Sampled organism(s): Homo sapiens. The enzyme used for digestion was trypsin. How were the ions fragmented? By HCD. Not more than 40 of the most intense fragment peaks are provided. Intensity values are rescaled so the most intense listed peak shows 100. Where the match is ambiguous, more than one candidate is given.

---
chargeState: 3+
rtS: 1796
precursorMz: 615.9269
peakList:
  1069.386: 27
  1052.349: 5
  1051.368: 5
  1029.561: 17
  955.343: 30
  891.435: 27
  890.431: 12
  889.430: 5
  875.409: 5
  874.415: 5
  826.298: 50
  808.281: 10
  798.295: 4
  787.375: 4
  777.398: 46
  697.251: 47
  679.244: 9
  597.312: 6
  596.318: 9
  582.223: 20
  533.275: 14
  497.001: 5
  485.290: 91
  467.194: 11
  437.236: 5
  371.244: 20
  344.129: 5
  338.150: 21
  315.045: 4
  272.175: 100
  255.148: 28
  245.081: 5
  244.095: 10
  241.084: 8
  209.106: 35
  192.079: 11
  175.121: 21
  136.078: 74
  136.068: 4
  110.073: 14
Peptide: AHEEDDEENYENVPR (confidence 0.99)
Modifications: none
Calculated monoisotopic mass: 1844.7449 Da
Bonds covered: 12 of 14
Measured neutral mass: 1844.759 Da
Order not shown by the fragments: A1-H2, Y10-E11
Fragment ions: 110.073 imm(H) | 136.078 imm(Y) | 175.121 y1 | 209.106 b2 | 244.095 int(EN) | 245.081 int(ED) | 255.148 y2-NH3 | 272.175 y2 | 338.150 b3 | 371.244 y3 | 467.194 b4 | 485.290 y4 | 582.223 b5 | 596.318 y5-H2O | 597.312 y5-NH3 | 679.244 b6-H2O | 697.251 b6 | 777.398 y6 | 798.295 a7 | 808.281 b7-H2O | 826.298 b7 | 874.415 y7-NH3 | 891.435 y7 | 955.343 b8 | 1051.368 b9-H2O | 1052.349 b9-NH3 | 1069.386 b9